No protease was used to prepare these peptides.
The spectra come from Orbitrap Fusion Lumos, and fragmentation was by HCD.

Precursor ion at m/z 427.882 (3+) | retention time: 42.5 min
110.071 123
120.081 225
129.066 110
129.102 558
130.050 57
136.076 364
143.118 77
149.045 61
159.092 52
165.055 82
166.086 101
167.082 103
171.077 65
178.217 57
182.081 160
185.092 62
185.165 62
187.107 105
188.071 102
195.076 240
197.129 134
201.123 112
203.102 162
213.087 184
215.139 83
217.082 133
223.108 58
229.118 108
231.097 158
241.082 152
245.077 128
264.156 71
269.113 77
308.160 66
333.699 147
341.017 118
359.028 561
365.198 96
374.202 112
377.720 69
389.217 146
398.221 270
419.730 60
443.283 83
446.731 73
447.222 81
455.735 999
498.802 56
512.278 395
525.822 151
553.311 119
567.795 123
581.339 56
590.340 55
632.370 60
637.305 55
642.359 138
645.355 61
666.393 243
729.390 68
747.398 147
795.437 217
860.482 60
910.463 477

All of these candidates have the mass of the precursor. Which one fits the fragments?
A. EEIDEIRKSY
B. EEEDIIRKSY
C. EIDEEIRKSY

It is A, EEIDEIRKSY. b and y ions matched to peaks: 10 for A, 6 for B and 7 for C.

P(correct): 99%
Ion assignments: {"y1": 182.081, "y2": 269.113, "y4": 553.311, "y5": 666.393, "y5²⁺": 333.699, "y6": 795.437, "y6²⁺": 398.221, "y7": 910.463, "y7²⁺": 455.735, "y8²⁺": 512.278, "y6-H2O²⁺": 389.217, "y7-H2O²⁺": 446.731, "y7-NH3²⁺": 447.222, "y9-H2O²⁺": 567.795, "b2-H2O": 241.082, "a2": 231.097, "internal ID-CO": 201.123, "internal DE-CO": 217.082, "internal ID": 229.118, "internal DE": 245.077, "immonium Y": 136.076}